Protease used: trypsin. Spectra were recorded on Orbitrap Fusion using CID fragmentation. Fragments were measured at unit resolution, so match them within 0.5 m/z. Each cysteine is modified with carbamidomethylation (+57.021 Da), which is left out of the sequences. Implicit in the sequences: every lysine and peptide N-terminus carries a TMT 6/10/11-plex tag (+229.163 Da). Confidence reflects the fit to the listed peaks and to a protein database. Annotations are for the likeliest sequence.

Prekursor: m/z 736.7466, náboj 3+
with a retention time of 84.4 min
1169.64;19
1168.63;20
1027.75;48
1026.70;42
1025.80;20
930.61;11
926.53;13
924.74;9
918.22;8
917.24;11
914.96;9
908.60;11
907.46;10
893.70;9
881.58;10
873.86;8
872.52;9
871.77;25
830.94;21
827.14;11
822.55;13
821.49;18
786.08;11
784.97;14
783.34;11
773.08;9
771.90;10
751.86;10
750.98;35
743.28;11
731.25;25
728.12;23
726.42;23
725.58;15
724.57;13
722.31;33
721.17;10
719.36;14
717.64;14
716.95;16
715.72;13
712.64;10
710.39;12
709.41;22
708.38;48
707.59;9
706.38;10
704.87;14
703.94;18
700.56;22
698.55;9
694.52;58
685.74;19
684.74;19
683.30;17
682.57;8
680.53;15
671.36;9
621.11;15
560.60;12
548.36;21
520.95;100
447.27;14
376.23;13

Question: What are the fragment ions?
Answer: {"y1": 376.23, "y2": 447.27, "y3": 548.36, "y4": 708.38, "y5": 821.49, "y8": 1168.63, "y11²⁺": 706.38, "b8²⁺": 520.95, "b10²⁺": 621.11, "b11²⁺": 694.52, "b12²⁺": 750.98, "b13²⁺": 830.94, "b14²⁺": 881.58, "b15²⁺ or y15-H2O²⁺": 917.24, "y4+i": 709.41}

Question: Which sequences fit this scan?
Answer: QSVRPGADVTFICTAK (prob. 0.99)

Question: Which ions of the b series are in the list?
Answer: b8, b10, b11, b12, b13 and b14.

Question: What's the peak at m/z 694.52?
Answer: mz=694.52; ion=b11²⁺; description=the first 11 residues (QSVRPGADVTF), charge 2+

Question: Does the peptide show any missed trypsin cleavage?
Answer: Zero.